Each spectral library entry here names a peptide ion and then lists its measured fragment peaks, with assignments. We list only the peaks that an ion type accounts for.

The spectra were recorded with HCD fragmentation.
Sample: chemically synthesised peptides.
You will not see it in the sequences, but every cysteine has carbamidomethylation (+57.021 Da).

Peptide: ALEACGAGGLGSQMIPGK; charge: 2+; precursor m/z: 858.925
301.187;999 y3
1044.553;139 y11
1172.599;130 y13
1416.658;94 b15
314.172;75 b3
185.128;67 b2
1303.571;62 b14
204.134;59 y2
1332.642;59 y14
414.272;56 y4
817.423;52 y8
157.134;50 a2
1398.655;50 b15-H2O
1115.598;40 y12
385.208;37 b4
147.113;36 y1
900.421;36 b10
1403.657;35 y15
987.521;34 y10
673.293;33 b7
872.426;27 a10
283.176;25 y3-H2O
1285.564;24 b14-H2O
517.241;22 a5
787.336;20 b9
289.096;19 int ACG
849.912;18 precursor-H2O^2+
930.513;14 y9
730.321;14 b8
1154.523;13 b13-H2O
201.086;13 int EA
957.444;13 b11
173.093;13 int EA-CO
545.236;13 b5
129.103;12 y1-H2O
Certainty: 0.99

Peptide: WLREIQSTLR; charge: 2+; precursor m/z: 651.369
175.119;999 y1
159.092;489 W immonium
846.470;463 y7
272.176;424 a2
1099.625;414 a9
985.547;364 y8-NH3
717.426;236 y6
271.175;225 y2-NH3
158.092;201 y1-NH3
642.857;192 precursor-NH3^2+
604.341;178 y5
1014.539;176 b8
1098.632;173 y9-NH3
826.452;150 b6
642.360;143 precursor-H2O^2+
558.328;139 y9^2+
1128.623;139 b9 isotope
476.281;129 y4
215.137;125 int TL
698.399;121 b5
288.202;121 y2
112.086;113 R-NH3 immonium
1127.622;109 b9
913.499;107 b7
456.270;100 b3
997.530;92 b8-H2O isotope
996.533;92 b8-H2O
243.133;90 int EI
585.314;87 b4
Certainty: 0.99

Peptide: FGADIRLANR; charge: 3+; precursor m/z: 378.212
120.081;999 F immonium
371.738;998 y6^2+
493.281;469 y9^2+
473.283;95 y4
175.119;86 y1
363.225;75 y6-NH3^2+
205.097;60 b2
464.770;54 y8^2+
612.358;52 y5-NH3
177.102;46 a2
244.093;46 int GAD
360.199;45 y3
484.769;43 y9-NH3^2+
429.251;38 y7^2+
129.066;31 int GA
112.087;24 R-NH3 immonium
315.196;22 y5^2+
456.258;21 y4-NH3
272.136;19 y2-NH3
840.469;18 y7-NH3
158.093;17 y1-NH3
725.443;15 y6-NH3
420.739;15 y7-NH3^2+
306.683;15 y5-NH3^2+
289.162;14 y2
270.193;13 int IR
484.276;12 y9-H2O^2+
454.314;11 int IRLA
Certainty: 0.99

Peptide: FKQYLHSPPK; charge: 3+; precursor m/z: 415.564
129.102;999 y1-H2O
244.165;770 y2
120.081;653 F immonium
341.218;388 y3
110.071;225 H immonium
147.113;178 y1
226.155;155 y2-H2O
428.253;110 y4
130.087;99 y1-NH3
157.097;85 int SP-CO
185.092;81 int SP
136.076;78 Y immonium
264.135;76 int QY-CO
225.098;55 int HS
276.171;47 b2
404.231;45 b3
405.215;45 int QYL
292.129;40 int QY
387.206;39 b3-NH3
322.150;35 int HSP
323.207;35 y3-H2O
547.298;34 y5-H2O
409.221;34 b6^2+
501.249;28 int YLHS
251.150;27 int LH
195.113;27 int PP
338.183;25 int LHS
227.137;25 y2-NH3
567.298;24 b4
Certainty: 0.99